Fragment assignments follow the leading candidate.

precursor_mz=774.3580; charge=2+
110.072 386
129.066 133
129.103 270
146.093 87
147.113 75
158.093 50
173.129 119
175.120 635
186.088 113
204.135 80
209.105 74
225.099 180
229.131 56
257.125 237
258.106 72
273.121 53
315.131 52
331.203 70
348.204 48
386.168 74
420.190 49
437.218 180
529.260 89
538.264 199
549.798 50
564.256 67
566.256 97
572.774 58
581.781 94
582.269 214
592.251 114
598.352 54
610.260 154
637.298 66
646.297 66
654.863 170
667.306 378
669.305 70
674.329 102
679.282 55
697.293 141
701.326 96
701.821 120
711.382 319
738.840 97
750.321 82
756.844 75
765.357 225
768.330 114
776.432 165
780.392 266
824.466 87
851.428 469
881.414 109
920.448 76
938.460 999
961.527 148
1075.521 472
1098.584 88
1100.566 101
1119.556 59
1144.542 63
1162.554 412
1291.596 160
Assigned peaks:
  175.12 y1
  437.22 y3
  566.26 y4
  667.31 y5
  780.39 y6
  851.43 y7
  938.46 y8
  1075.52 y9
  538.26 y9^2
  1162.55 y10
  581.78 y10^2
  1291.60 y11
  646.30 y11^2
  738.84 y13^2
  129.07 b2
  257.13 b3
  386.17 b4
  610.26 b6
  697.29 b7
  768.33 b8
  881.41 b9
  158.09 y1-17
  273.12 y2-17
  420.19 y3-17
  920.45 y8-18
  529.26 y9-18^2
  1144.54 y10-18
  572.77 y10-18^2
  637.30 y11-18^2
  701.33 y12-18^2
  701.82 y12-17^2
  592.25 b6-18
  679.28 b7-18
  750.32 b8-18
  229.13 a3
  582.27 a6
  765.36 parent-18^2
  186.09 int(GQ)
  225.10 int(SH)
  315.13 int(GQE)
  110.07 immonium H
Best hit: AGQESHSAITEFDR
Chance of being right: 99%
Monoisotopic mass: 1546.7012 Da; Error: +0.2 ppm; Intensity explained: 76%; Bonds covered: 12 of 13; Precursor neutral mass: 1546.701 Da; Residues the ladder does not order: F12-D13

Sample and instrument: Proteins were proteolysed with trypsin. Fragmentation | HCD.